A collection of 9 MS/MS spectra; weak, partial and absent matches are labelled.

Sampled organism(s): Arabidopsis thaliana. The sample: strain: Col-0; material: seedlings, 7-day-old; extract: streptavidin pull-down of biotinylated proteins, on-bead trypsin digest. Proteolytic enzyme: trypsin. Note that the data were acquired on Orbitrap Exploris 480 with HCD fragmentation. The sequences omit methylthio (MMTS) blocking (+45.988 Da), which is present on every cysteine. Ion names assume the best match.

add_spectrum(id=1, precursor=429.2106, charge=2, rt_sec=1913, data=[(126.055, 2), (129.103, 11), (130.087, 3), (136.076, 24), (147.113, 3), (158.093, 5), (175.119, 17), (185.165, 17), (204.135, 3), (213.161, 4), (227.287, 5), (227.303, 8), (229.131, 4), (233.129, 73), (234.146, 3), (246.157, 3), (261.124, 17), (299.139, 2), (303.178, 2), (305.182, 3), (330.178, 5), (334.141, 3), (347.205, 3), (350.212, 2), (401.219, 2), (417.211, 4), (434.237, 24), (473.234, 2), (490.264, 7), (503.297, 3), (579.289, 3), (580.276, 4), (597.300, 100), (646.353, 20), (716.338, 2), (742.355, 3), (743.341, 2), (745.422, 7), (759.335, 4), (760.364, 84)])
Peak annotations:
Y immonium: 136.076
y1-NH3: 158.093
y1: 175.119
y2-NH3: 229.131
a2: 233.129
y2: 246.157
b2: 261.124
y3-NH3: 330.178
y3: 347.205
y4-NH3: 417.211
y4: 434.237
y5-H2O: 579.289
y5-NH3: 580.276
y5: 597.300
y6-H2O: 742.355
y6-NH3: 743.341
y6: 760.364
Ranking: {"PYYSTAR": 0.99}
Calculated monoisotopic mass: 856.4079 Da
Neutral mass: 856.407 Da

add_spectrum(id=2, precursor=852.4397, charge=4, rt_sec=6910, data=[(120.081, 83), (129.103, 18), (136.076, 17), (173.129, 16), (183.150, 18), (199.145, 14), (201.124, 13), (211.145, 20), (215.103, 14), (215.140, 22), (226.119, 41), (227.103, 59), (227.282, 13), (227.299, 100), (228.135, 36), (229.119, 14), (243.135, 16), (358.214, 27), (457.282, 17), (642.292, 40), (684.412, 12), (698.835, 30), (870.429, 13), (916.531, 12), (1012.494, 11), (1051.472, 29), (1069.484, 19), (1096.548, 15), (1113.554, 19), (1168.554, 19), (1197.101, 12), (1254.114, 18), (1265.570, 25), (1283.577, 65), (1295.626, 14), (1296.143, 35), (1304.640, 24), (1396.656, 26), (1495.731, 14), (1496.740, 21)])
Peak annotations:
F immonium: 120.081
internal TV-CO: 173.129
internal PL-CO: 183.150
internal VV: 199.145
internal TV: 201.124
internal PL: 211.145
internal VD: 215.103
a2: 215.140
y2-H2O: 226.119
y2-NH3: 227.103
internal VQ: 228.135
internal DI: 229.119
b2: 243.135
internal PLF: 358.214
internal PLFV: 457.282
b12 2+: 642.292
internal PLFVVQ: 684.412
b13 2+: 698.835
b10-H2O: 1051.472
b10: 1069.484
b21 2+: 1096.548
b11: 1168.554
b24 2+: 1254.114
b12-H2O: 1265.570
b12: 1283.577
b25-H2O 2+: 1295.626
b25 2+: 1304.640
b13: 1396.656
b14: 1495.731
b14 iso1: 1496.740
Ranking: {"EIESDHTGTVVDIVAEDGKPVSLDTPLFVVQP": 0.90}
Calculated monoisotopic mass: 3405.7191 Da
Neutral mass: 3405.730 Da

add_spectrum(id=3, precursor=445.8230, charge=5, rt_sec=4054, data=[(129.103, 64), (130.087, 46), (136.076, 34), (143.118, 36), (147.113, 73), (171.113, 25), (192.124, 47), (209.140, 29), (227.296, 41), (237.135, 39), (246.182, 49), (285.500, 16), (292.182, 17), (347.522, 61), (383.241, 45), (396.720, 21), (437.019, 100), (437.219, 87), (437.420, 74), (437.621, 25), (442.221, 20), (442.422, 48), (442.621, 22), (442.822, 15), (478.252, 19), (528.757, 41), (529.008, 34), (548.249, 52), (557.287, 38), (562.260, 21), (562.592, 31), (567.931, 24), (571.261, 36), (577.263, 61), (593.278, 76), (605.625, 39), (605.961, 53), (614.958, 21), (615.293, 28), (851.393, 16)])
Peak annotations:
y1-H2O: 129.103
y1-NH3: 130.087
Y immonium: 136.076
a2: 143.118
y1: 147.113
b2: 171.113
y3 2+: 192.124
y2: 246.182
y7 3+: 285.500
y5 2+: 292.182
y9 3+: 347.522
y3: 383.241
prec-H2O 5+: 442.221
prec-NH3 5+: 442.422
prec-NH3 5+ iso1: 442.621
prec-NH3 5+ iso2: 442.822
Ranking: {"LGIQTVAVYSDADRDSLHVK, carrying a calcium ion in place of two protons (+37.947 Da) at an undetermined site": 0.40, "anything else": 0.60}
Neutral mass: 2224.079 Da

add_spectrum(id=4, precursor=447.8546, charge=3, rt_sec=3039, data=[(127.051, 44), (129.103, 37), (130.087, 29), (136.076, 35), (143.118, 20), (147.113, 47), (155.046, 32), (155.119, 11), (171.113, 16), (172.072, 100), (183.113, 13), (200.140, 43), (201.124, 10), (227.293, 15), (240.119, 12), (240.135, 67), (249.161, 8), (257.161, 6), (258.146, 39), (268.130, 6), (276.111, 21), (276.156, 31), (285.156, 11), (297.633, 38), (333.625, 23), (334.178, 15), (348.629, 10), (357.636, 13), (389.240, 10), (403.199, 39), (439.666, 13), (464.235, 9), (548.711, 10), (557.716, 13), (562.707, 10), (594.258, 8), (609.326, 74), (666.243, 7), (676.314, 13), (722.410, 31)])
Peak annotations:
y1-H2O: 129.103
y1-NH3: 130.087
y1: 147.113
a2: 200.140
a3: 257.161
y2-H2O: 258.146
b3-NH3: 268.130
y2: 276.156
b3: 285.156
y4: 464.235
y10-H2O 2+: 548.711
y10 2+: 557.716
b6: 666.243
y6: 676.314
Ranking: {"NIGLDDPDTSEK, carrying a calcium ion in place of two protons (+37.947 Da) at an undetermined site": 0.90}
Neutral mass: 1340.542 Da

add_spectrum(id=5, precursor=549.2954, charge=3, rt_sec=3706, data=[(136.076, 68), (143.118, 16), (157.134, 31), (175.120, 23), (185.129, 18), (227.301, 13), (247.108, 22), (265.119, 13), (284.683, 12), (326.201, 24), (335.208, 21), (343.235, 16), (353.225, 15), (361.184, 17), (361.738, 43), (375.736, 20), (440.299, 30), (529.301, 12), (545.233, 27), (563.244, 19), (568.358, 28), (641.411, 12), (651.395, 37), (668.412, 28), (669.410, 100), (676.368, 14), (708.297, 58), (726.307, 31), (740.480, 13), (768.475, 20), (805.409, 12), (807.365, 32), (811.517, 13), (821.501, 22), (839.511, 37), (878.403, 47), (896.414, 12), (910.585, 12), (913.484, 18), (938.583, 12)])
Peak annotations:
Y immonium: 136.076
y1: 175.120
b5 2+: 284.683
b6-H2O 2+: 326.201
b6 2+: 335.208
y3: 361.184
b7-H2O 2+: 375.736
b4: 440.299
y5: 545.233
b5: 568.358
a6: 641.411
b6-H2O: 651.395
b6: 669.410
y6: 708.297
a7: 740.480
b7: 768.475
y7: 807.365
a8: 811.517
b8-H2O: 821.501
b8: 839.511
y8: 878.403
a9: 910.585
b9: 938.583
Ranking: {"RLGIQTVAVYS(-h2o)DADR": 0.45, "RLGIQTVAVYSD(-h2o)ADR": 0.40, "anything else": 0.15}
The fragments leave the site open.
Neutral mass: 1644.864 Da

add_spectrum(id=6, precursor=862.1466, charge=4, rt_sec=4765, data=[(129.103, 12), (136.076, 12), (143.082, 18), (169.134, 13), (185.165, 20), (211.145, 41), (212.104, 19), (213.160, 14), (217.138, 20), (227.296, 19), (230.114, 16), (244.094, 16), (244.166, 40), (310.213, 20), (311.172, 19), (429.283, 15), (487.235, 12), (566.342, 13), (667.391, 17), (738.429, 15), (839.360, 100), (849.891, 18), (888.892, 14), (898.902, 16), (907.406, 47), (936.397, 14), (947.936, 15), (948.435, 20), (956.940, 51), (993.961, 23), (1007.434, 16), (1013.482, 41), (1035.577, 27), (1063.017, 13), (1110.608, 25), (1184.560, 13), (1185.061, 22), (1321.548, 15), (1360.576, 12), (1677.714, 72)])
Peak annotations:
y1-H2O: 129.103
Y immonium: 136.076
b2: 143.082
internal VL-CO: 185.165
b3-H2O: 212.104
internal VL: 213.160
b3: 230.114
internal GGE: 244.094
y2: 244.166
b4-H2O: 311.172
y4: 429.283
y5: 566.342
y6: 667.391
y7: 738.429
y15 2+: 849.891
y16 2+: 907.406
b9: 936.397
y17-H2O 2+: 947.936
y17-NH3 2+: 948.435
y17 2+: 956.940
b10: 1007.434
y18 2+: 1013.482
y9-H2O: 1035.577
y19 2+: 1063.017
y10: 1110.608
y22 2+: 1184.560
y22 2+ iso1: 1185.061
b14: 1321.548
Ranking: {"AASVAEDYEAAGGEVLVDDEDNDGW(ox)LATHGKPK": 0.70, "anything else": 0.30}
Neutral mass: 3444.557 Da

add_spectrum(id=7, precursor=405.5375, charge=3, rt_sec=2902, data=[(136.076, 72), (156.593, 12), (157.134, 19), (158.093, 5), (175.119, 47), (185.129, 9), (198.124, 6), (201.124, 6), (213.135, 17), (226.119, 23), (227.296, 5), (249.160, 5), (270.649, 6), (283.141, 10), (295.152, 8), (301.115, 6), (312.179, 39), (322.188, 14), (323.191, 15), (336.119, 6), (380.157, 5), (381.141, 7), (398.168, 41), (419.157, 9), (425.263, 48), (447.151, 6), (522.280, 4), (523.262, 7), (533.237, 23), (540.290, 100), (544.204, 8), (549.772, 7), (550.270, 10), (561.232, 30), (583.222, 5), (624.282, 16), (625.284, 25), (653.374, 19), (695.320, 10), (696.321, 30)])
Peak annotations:
Y immonium: 136.076
y2 2+: 156.593
y1-NH3: 158.093
y1: 175.119
a2: 198.124
y3 2+: 213.135
b2: 226.119
y4 2+: 270.649
b3: 283.141
y2-NH3: 295.152
internal QGD: 301.115
y2: 312.179
internal GDY: 336.119
b4-H2O: 380.157
b4-NH3: 381.141
b4: 398.168
y3: 425.263
y4-H2O: 522.280
y4-NH3: 523.262
a5: 533.237
y4: 540.290
b5-NH3: 544.204
y9-H2O 2+: 549.772
y9-H2O 2+ iso1: 550.270
b5: 561.232
y5: 653.374
Ranking: {"PQGDYIDLHR at M+1": 0.99}
Calculated monoisotopic mass: 1212.5887 Da
Neutral mass: 1213.591 Da (M+1 peak)

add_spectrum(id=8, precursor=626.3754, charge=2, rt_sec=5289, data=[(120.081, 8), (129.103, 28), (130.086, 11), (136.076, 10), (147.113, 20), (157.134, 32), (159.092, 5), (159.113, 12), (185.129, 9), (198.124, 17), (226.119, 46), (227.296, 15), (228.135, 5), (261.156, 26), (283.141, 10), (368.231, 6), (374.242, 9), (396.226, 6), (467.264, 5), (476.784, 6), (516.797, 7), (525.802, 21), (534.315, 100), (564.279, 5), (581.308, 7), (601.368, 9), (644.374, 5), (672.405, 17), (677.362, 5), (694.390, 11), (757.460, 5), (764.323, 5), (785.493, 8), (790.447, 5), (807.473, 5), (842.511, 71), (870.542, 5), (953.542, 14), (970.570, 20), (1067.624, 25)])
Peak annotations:
y1-H2O: 129.103
y1-NH3: 130.086
y1: 147.113
a2: 157.134
b2: 185.129
internal PQ-CO: 198.124
internal PQ: 226.119
internal NL: 228.135
y2: 261.156
internal PQG: 283.141
y3: 374.242
internal LPQG: 396.226
b5: 467.264
y10-NH3 2+: 525.802
y10 2+: 534.315
internal PQGLAN: 581.308
y5: 601.368
y6: 672.405
y7: 785.493
y8: 842.511
y9-NH3: 953.542
y9: 970.570
y10: 1067.624
Ranking: {"ALPQGLANLLNK": 0.99}
Calculated monoisotopic mass: 1250.7347 Da
Neutral mass: 1250.736 Da

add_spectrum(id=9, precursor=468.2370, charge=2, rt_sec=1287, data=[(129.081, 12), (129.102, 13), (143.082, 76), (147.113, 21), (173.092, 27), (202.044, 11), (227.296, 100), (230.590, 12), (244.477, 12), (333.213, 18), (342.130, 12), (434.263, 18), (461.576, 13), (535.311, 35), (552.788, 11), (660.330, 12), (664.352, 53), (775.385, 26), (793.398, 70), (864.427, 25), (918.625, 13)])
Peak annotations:
y1-H2O: 129.102
b2: 143.082
y1: 147.113
y3: 333.213
y4: 434.263
y5: 535.311
y6: 664.352
y7-H2O: 775.385
y7: 793.398
y8: 864.427
Ranking: {"AAEETTSVK": 0.99}
Calculated monoisotopic mass: 934.4607 Da
Neutral mass: 934.459 Da